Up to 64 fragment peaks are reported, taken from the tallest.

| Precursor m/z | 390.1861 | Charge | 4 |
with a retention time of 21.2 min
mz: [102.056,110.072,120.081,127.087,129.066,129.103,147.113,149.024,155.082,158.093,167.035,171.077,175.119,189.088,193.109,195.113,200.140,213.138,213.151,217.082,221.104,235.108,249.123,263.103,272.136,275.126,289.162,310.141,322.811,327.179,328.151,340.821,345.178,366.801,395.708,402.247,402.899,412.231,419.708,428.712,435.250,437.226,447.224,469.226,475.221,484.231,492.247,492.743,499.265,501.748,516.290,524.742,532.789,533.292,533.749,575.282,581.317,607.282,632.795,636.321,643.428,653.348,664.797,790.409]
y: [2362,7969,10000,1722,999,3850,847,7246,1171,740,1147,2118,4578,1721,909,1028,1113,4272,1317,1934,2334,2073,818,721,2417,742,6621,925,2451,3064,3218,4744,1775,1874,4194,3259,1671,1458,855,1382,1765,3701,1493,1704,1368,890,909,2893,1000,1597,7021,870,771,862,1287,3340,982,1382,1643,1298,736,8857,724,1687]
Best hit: KTDFEM[+15.9949]HHNINR - high, 99%
Modified residues: oxidation on M6; Formula: C65H100N22O21S; Theoretical neutral mass: 1556.7154 Da; Mass error: -0.1 ppm; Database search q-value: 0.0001; Taxon: Homo sapiens; Observed mass: 1556.715 Da
Ions assigned: 102.06 [immonium E]; 110.07 [immonium H]; 120.08 [immonium F]; 158.09 [y1-NH3]; 175.12 [y1]; 189.09 [internal-TD-CO]; 217.08 [internal-TD]; 235.11 [internal-DF-CO]; 263.10 [internal-DF]; 272.14 [y2-NH3]; 275.13 [internal-HH]; 289.16 [y2]; 327.18 [y5²⁺]; 328.15 [b3-NH3]; 345.18 [b3]; 395.71 [y6²⁺]; 402.25 [y3]; 437.23 [y7-CH4SO²⁺]; 469.23 [y7²⁺]; 475.22 [b4-NH3]; 492.25 [b4]; 499.27 [y4-NH3]; 501.75 [y8-CH4SO²⁺]; 516.29 [y4]; 524.74 [y8-H2O²⁺]; 533.75 [y8²⁺]; 575.28 [y9-CH4SO²⁺]; 607.28 [y9²⁺]; 632.80 [y10-CH4SO²⁺]; 636.32 [y5-NH3]; 653.35 [y5]; 664.80 [y10²⁺]; 790.41 [y6]

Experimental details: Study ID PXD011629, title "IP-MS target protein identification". The sample: material: SDS-PAGE gel band of immunoprecipitate; treatment: immunoprecipitation with monoclonal antibody; extract: antibody pull-down, in-gel digest. Proteins were digested with trypsin. Tandem mass spectra were obtained by HCD.